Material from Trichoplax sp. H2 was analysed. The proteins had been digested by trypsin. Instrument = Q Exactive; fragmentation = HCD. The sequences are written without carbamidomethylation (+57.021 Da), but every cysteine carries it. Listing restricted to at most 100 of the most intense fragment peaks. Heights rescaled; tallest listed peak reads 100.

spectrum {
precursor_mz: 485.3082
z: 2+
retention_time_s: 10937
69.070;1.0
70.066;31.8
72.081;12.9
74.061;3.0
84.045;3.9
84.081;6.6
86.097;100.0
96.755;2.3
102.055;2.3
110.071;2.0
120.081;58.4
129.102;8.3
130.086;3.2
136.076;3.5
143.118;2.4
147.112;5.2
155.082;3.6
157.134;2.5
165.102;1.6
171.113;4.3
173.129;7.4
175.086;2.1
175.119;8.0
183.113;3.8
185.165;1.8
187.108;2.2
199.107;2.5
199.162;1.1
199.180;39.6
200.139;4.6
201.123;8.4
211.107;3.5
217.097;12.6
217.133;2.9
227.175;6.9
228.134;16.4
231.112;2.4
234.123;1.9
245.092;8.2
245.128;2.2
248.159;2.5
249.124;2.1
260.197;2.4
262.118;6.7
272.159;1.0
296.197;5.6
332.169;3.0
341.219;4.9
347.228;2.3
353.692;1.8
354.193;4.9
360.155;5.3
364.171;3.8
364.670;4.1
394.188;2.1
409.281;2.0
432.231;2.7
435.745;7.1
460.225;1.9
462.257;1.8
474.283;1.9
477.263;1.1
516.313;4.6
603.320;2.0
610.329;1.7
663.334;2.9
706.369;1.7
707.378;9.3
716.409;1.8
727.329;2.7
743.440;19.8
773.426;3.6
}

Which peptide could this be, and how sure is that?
{"LIGGILVER": "highly likely"}

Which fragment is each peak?
72.08: imm V, 84.05: imm E-H2O, 86.10: imm L/I, 102.06: imm E, 175.12: y1, 199.18: a2, 227.18: b2, 228.13: IGG internal, 341.22: b4, 516.31: y4, 743.44: y7
Another precursor seems to contribute: TPGLEIWR [z=2] - 199.11: b2, 474.28: y3, 603.32: y4, 716.41: y5, 773.43: y6